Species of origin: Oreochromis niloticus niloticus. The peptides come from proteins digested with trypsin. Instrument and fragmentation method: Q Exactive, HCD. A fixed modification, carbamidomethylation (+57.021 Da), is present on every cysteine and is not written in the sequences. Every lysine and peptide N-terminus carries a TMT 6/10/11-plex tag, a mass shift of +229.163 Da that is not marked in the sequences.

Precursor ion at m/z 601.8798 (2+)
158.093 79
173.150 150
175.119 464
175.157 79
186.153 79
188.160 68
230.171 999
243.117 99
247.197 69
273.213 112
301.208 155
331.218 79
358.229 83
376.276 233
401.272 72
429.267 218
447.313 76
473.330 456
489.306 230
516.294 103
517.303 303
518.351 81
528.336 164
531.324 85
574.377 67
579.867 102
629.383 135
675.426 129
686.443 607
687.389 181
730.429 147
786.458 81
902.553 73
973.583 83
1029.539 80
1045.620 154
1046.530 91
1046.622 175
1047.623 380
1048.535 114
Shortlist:
  AGAVTTPK (confidence 99%)
Mods: only the fixed ones | Molecular formula: C48[13C]8H97N11[15N]2O15 | Matched intensity: 43% | Source protein: Uncharacterized protein (nolc1, A0A669DGZ5)
Explained peaks: 230.171 [cleaved tag]; 273.213 [a1+]; 301.208 [b1+]; 358.229 [b2+]; 376.276 [y1+]; 401.272 [a3+]; 429.267 [b3+]; 473.330 [y2+]; 528.336 [b4+]; 574.377 [y3+]; 629.383 [b5+]; 675.426 [y4+]; 730.429 [b6+]; 902.553 [y7+]